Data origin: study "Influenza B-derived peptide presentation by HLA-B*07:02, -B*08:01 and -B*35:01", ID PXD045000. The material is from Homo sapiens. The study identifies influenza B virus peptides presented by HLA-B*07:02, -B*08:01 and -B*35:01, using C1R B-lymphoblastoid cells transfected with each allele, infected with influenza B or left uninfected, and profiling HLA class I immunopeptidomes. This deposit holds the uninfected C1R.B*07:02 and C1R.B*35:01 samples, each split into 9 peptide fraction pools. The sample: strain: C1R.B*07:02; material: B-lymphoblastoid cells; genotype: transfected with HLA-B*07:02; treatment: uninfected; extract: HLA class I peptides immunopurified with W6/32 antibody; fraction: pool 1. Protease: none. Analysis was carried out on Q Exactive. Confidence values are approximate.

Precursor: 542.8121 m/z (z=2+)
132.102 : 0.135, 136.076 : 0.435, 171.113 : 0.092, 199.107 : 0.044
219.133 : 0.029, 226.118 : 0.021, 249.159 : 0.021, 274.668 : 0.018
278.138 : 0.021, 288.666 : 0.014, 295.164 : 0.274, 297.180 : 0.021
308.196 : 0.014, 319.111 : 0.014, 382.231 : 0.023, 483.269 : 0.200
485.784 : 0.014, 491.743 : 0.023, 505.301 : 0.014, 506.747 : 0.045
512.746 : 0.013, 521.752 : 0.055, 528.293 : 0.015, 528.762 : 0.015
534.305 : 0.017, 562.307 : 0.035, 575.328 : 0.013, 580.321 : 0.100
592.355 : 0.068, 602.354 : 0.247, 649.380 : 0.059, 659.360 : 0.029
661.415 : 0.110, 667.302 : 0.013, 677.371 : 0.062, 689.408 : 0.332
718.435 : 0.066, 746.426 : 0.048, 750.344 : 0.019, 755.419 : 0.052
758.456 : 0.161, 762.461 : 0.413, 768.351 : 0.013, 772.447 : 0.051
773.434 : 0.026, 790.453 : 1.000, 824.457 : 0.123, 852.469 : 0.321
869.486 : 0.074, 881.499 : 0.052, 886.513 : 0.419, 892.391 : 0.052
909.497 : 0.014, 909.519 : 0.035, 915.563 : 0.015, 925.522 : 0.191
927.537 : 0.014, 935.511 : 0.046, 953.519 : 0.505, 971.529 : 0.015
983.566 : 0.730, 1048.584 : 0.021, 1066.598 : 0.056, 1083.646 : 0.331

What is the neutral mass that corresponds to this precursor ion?
It comes to 1083.610 Da, via (m/z − 1.00728) × 2.

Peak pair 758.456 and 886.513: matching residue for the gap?
The distance between the peaks is 128.057, which fits the residue mass of glutamine (Q), 128.059.

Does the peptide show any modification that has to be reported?
No reportable modification.

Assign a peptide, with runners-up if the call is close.
TPQRPPLYL
Match probability: 99%

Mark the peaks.
b(7)	790.453
y(8)	983.566
b(8)	953.519
imm. Y	136.076
y(7)	886.513
a(7)	762.461
int(PQRPPL)	689.408
y(2)	295.164
y(5)	602.354
b(4)	483.269
a(8)	925.522
y(6)	758.456
y(1)	132.102
b(5)	580.321
a(2)	171.113
y(7)-NH3	869.486
b(6)	677.371
a(6)	649.380
b(7)-H2O	772.447
b(8)-H2O	935.511
b(2)	199.107
b(5)-H2O	562.307
b(6)-H2O	659.360
b(7)-NH3	773.434
int(PQ)	226.118
y(4)	505.301
int(PPL)	308.196

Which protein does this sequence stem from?
Separin (ESPL1, Q14674), residues 89 to 97.

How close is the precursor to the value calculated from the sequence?
The expected m/z is 542.8111, making the error +1.8 ppm.

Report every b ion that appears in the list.
b2, b4, b5, b6, b7 and b8.

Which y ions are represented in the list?
y1, y2, y4, y5, y6, y7 and y8.